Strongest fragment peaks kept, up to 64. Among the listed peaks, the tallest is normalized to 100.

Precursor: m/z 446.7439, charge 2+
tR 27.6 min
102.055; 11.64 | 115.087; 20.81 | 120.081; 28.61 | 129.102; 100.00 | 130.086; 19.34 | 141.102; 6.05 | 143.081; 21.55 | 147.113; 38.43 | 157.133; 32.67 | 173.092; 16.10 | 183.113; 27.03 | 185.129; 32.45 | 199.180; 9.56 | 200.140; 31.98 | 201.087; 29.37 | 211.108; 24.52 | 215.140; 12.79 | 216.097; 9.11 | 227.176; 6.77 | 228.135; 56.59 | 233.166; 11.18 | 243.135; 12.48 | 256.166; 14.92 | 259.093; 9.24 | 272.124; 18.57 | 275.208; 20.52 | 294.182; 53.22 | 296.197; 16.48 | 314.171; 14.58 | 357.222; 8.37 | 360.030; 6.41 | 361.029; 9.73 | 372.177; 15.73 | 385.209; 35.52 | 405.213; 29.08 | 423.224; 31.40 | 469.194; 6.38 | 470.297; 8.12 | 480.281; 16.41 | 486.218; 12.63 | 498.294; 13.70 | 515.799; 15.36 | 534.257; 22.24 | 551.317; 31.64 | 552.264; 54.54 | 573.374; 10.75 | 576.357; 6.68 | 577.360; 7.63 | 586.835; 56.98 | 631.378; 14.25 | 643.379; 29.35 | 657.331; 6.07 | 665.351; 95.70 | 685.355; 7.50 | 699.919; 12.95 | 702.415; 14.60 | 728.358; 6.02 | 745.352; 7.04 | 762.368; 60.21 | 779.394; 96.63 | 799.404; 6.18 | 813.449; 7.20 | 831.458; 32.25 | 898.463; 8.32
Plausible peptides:
1. LNIEEFK	secure
Formula: C41H65N9O13
Calculated monoisotopic mass: 891.4702 Da
Precursor mass error: +3.4 ppm
Matched intensity: 55%
Bond coverage: 6 of 6
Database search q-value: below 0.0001
Protein: tRNA/rRNA methyltransferase (SpoU) (Celly_1929, F0RD51)
Species: Cellulophaga lytica
Order not fixed by the main ion series: none
Assignments:
102.055,imm E
120.081,imm F
129.102,y(1)-H2O
130.086,y(1)-NH3
147.113,y(1)
200.140,a(2)
211.108,b(2)-NH3
215.140,int IE-CO
228.135,b(2)
243.135,int IE
259.093,int EE
294.182,y(2)
372.177,int IEE
405.213,y(3)-H2O
423.224,y(3)
486.218,int NIEE
534.257,y(4)-H2O
552.264,y(4)
665.351,y(5)
728.358,b(6)-H2O
762.368,y(6)-NH3
779.394,y(6)

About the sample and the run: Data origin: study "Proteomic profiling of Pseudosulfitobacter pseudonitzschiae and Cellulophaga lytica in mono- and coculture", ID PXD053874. Species in the dataset: Cellulophaga lytica and Pseudosulfitobacter pseudonitzschiae. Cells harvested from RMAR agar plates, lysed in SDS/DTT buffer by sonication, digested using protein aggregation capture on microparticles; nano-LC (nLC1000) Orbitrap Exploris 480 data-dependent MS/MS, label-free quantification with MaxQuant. Sample conditions: material: cells from agar colonies; medium: RMAR agar (1.2% agar). Digestion protease: trypsin. Acquisition details: instrument Orbitrap Exploris 480, fragmentation HCD.